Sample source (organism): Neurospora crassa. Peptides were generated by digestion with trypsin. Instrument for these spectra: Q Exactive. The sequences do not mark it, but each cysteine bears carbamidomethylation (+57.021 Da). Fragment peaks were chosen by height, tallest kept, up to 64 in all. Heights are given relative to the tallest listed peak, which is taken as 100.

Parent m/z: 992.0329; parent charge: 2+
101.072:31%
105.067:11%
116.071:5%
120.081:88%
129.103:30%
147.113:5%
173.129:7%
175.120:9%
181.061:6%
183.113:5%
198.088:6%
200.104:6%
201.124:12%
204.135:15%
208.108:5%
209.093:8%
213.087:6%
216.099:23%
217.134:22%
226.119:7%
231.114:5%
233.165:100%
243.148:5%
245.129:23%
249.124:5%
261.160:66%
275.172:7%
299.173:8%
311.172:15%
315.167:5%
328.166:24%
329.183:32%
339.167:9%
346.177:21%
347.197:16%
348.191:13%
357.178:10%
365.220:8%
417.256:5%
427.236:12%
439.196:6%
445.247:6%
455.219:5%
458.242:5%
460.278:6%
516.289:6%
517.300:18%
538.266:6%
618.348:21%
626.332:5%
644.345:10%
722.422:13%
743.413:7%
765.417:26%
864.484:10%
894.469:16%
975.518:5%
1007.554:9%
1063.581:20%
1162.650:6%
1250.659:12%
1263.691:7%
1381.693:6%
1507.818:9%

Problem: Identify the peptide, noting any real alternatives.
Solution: FLSQPFTVAQVFTGIE(+14.02)GK (confidence 0.90)

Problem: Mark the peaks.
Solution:
ion	m/z
y1	147.113
y2	204.135
y3	347.197
y4	460.278
y5	517.300
y6	618.348
y7	765.417
y8	864.484
y10	1063.581
y11	1162.650
y12	1263.691
y14	1507.818
b2	261.160
b3	348.191
y1-18	129.103
y3-18	329.183
y9-17	975.518
b2-18	243.148
b4-18	458.242
a2	233.165
internal LS-28	173.129
internal LS-18	183.113
internal SQ-18	198.088
internal AQ	200.104
internal LS	201.124
internal SQ	216.099
internal PF-28	217.134
internal QP	226.119
internal FT-18	231.114
internal PF	245.129
internal FT	249.124
internal VAQ	299.173
internal PFT-18	328.166
internal PFT	346.177
internal PFTV	445.247
internal PFTVAQ	644.345
imm(Q)	101.072
imm(F)	120.081

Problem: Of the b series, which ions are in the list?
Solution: b2 and b3.

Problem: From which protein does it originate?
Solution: ATP synthase subunit beta, mitochondrial (atp-2, P23704), residues 451 to 468.

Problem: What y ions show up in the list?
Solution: y1, y2, y3, y4, y5, y6, y7, y8, y10, y11, y12 and y14.